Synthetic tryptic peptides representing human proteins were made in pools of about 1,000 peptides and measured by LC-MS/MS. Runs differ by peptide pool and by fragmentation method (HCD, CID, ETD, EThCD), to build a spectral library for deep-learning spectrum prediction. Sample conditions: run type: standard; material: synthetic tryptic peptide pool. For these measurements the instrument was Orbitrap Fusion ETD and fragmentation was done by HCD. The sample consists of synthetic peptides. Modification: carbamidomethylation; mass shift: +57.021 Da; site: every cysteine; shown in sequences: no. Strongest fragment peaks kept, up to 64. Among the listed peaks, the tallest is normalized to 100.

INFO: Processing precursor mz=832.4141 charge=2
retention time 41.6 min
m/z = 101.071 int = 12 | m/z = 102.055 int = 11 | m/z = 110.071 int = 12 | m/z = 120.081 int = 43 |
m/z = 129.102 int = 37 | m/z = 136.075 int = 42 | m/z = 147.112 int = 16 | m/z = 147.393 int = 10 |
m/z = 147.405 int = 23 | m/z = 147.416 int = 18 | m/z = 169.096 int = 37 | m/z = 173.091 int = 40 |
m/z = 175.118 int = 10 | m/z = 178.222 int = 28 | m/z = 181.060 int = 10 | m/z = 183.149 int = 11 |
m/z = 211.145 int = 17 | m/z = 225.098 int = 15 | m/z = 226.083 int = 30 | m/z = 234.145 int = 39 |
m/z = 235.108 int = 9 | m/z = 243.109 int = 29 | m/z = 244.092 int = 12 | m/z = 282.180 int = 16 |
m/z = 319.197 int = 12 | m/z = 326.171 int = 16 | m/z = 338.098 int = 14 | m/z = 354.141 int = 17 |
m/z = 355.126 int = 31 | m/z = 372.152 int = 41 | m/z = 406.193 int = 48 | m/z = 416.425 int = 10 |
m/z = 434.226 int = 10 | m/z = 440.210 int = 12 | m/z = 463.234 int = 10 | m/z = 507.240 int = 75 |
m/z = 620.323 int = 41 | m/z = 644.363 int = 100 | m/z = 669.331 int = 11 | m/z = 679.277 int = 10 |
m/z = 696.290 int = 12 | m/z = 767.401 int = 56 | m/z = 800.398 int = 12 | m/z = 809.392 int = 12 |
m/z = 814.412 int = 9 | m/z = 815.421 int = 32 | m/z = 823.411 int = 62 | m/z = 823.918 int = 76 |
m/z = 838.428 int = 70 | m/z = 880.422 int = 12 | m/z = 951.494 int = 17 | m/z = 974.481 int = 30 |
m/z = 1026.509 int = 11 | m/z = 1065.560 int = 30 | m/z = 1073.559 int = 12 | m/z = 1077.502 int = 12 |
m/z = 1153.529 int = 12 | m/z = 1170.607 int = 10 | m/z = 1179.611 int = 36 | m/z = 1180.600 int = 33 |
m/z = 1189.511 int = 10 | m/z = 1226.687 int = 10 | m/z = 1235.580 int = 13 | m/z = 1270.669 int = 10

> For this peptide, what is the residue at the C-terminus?
It is lysine (K).

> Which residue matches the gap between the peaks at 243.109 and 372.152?
Gap: 129.043 | Match: glutamate (E) | Residue mass: 129.043

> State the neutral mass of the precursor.
A neutral mass of 1662.814 Da follows from (m/z − 1.00728) × 2.

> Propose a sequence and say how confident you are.
QNEINNLAFLTGDSK 0.90

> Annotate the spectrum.
y1 at 147.112, y2 at 234.145, y4 at 406.193, y5 at 507.240, y6 at 620.323, y7 at 767.401, y8 at 838.428, y10 at 1065.560, y11 at 1179.611, b2 at 243.109, b3 at 372.152, y1-H2O at 129.102, b2-H2O at 225.098, b2-NH3 at 226.083, b3-H2O at 354.141, b3-NH3 at 355.126, b6-NH3 at 696.290, b8-NH3 at 880.422, b9-H2O at 1026.509, a1 at 101.071, precursor-H2O++ at 823.411, int(NE) at 244.092, E immonium at 102.055, F immonium at 120.081, precursor-H2O++ iso1 at 823.918, y11 iso1 at 1180.600